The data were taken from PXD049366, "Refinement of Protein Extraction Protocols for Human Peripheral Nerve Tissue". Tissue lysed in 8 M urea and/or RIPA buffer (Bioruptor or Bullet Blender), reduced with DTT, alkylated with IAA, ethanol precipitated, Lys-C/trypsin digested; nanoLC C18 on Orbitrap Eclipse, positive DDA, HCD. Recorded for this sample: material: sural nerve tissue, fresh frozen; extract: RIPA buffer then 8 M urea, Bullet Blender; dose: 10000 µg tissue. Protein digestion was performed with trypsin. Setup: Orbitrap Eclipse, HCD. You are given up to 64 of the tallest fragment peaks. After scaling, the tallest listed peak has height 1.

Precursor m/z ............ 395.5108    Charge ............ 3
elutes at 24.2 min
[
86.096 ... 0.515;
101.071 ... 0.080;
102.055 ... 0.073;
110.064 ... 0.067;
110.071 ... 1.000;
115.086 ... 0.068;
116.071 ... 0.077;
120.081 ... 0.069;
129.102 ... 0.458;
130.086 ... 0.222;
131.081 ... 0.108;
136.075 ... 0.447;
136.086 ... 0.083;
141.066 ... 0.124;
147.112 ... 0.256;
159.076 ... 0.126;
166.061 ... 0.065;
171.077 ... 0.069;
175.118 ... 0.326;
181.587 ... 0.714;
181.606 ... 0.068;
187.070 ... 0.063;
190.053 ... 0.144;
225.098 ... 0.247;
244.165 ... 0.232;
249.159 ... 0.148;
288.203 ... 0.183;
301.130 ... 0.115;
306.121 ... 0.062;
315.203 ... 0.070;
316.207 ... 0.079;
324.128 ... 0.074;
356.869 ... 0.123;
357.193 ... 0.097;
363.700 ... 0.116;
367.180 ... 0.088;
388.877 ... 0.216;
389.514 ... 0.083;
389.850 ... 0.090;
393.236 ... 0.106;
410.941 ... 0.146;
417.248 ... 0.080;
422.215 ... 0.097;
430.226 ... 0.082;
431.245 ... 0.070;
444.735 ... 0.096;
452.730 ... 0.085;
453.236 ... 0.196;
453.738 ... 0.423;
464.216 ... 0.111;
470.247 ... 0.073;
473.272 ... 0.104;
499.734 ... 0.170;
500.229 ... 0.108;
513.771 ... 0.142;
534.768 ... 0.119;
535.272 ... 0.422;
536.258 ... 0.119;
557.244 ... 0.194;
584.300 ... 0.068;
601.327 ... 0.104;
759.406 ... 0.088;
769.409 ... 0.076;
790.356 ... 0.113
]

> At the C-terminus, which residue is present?
That is arginine (R).

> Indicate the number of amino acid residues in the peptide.
10 residues in total.

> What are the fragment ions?
m/z 175.118: y(1)
m/z 288.203: y(2)
m/z 417.248: y(3)
m/z 790.356: y(6)
m/z 464.216: y(7)²⁺
m/z 499.734: y(8)²⁺
m/z 557.244: y(9)²⁺
m/z 187.070: b(2)
m/z 159.076: a(2)
m/z 389.514: prec-H2O³⁺
m/z 324.128: int DAH
m/z 86.096: immonium L/I
m/z 102.055: immonium E
m/z 110.071: immonium H
m/z 389.850: prec-H2O³⁺ iso1

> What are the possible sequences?
#1 ADAHEEDELR	99%

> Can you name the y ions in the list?
y1, y2, y3, y6, y7, y8 and y9.

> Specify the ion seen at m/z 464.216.
m/z 464.216, ion y(7)²⁺, the last 7 residues (HEEDELR), charge 2+.

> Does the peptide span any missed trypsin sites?
Missed sites: 0.